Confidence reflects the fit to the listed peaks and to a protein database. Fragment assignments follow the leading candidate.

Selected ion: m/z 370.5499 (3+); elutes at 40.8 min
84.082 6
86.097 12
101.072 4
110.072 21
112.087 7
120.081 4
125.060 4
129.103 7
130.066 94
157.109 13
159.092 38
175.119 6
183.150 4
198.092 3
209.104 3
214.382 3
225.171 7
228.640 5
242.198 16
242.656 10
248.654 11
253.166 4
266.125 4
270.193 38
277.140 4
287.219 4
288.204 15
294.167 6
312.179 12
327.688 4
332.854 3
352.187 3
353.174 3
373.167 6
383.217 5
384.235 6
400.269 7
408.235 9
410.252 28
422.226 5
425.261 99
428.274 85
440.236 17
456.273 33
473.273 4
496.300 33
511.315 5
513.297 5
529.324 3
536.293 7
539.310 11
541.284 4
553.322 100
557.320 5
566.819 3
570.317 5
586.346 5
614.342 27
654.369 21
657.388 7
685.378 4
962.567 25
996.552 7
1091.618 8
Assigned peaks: 288.204 [y2] | 425.261 [y3] | 496.300 [y4] | 248.654 [y4^2] | 553.322 [y5] | 654.369 [y6] | 327.688 [y6^2] | 270.193 [b2] | 456.273 [b3] | 228.640 [b3^2] | 557.320 [b4] | 614.342 [b5] | 685.378 [b6] | 408.235 [y3-NH3] | 536.293 [y5-NH3] | 253.166 [b2-NH3] | 539.310 [b4-H2O] | 242.198 [a2] | 428.274 [a3] | 529.324 [a4] | 586.346 [a5] | 657.388 [a6] | 209.104 [int(AH)] | 266.125 [int(GAH)] | 294.167 [int(HR)] | 422.226 [int(GAHR)] | 86.097 [immonium L/I] | 110.072 [immonium H] | 112.087 [immonium R-NH3] | 159.092 [immonium W]
ID: RLWTGAHRL
Estimated confidence: near certain, 99%
PTMs: none
Chemical formula: C50H80N18O11
Error: +2.2 ppm
Explained intensity: 66%
Cleavages seen: 6 of 8
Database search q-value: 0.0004
Protein match: Lipase maturation factor 2 (LMF2, Q9BU23)
Precursor neutral mass: 1108.628 Da

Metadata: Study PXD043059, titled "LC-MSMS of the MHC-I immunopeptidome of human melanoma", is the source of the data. Sampled organism(s): Homo sapiens. Recorded for this sample: extract: MHC class I immunoprecipitated peptides. No protease step here; the peptides were measured undigested. Instrument for these spectra: orbitrap.